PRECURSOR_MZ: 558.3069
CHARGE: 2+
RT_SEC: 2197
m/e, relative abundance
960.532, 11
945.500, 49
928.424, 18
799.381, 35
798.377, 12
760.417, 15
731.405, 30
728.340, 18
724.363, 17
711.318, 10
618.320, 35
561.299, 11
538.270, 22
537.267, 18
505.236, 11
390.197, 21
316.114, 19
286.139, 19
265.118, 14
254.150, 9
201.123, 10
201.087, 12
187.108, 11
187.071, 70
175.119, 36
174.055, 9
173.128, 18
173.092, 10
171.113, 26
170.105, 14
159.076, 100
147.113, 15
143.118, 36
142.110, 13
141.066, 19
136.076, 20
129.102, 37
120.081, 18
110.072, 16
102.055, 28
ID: VADVLSLNER
How sure: 0.98
Other contenders: nothing close
Formula: C47H82N14O17
Theoretical neutral mass: 1114.5982 Da
Explained intensity: 29%
Backbone bonds with an ion: 5 of 9
Protein match: Uncharacterized transporter Rv2685 (Rv2685, P9WPD7)
Residues the ladder does not order: V1-A2, S6-E9
Matched peaks:
| m/z | ion |
|---|---|
| 175.119 | y1+ |
| 618.320 | y5+ |
| 731.405 | y6+ |
| 945.500 | y8+ |
| 171.113 | b2+ |
| 286.139 | b3+ |
| 143.118 | a2+ |
| 102.055 | imm E |

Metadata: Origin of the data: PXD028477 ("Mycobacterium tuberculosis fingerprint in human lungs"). The study's record names Homo sapiens and Mycobacterium tuberculosis H37Rv. Conditions of this sample: material: exhaled breath condensate; extract: total protein, trypsin digest. The proteins had been digested by trypsin. Acquired on Q Exactive HF-X.